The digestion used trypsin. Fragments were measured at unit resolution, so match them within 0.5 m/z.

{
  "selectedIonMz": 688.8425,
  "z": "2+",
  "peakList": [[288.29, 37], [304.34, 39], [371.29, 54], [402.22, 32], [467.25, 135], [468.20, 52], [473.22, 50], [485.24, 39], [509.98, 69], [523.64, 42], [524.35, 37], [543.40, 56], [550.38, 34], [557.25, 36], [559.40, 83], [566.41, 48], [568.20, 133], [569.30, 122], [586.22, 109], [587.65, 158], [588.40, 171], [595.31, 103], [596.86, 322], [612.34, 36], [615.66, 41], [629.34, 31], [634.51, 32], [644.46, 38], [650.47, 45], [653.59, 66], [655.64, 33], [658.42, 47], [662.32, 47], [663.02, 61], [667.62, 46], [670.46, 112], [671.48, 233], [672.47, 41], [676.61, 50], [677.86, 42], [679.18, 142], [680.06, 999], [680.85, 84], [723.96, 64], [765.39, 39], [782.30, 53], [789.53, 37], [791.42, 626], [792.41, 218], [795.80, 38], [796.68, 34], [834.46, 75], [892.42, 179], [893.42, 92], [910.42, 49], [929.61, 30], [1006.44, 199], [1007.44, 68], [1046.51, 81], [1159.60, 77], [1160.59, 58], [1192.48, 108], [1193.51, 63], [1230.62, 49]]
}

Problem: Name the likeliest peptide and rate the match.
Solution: AIGENTPVQYER
Chance of being right: 0.99
Other contenders: nothing close

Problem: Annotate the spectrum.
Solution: parent-18^2 (680.06); y6 (791.42); y10^2 (596.86); y6 13C (792.41); y8 (1006.44); y7 (892.42); y3 or b5-18 (467.25); b6-18 or y9^2 (568.20); b6 (586.22); y10 (1192.48); y4 (595.31); y9-18^2 (559.40); y8 13C (1007.44); y10 13C (1193.51); b4 (371.29); b8 (782.30); b9 (910.42); b8-17 (765.39); b5 (485.24)

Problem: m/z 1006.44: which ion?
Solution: The m/z 1006.44 peak is y8, meaning the last 8 residues (NTPVQYER), charge 1+.

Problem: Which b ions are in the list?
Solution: b4, b5, b6, b8 and b9.

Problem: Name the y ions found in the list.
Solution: y4, y6, y7, y8 and y10.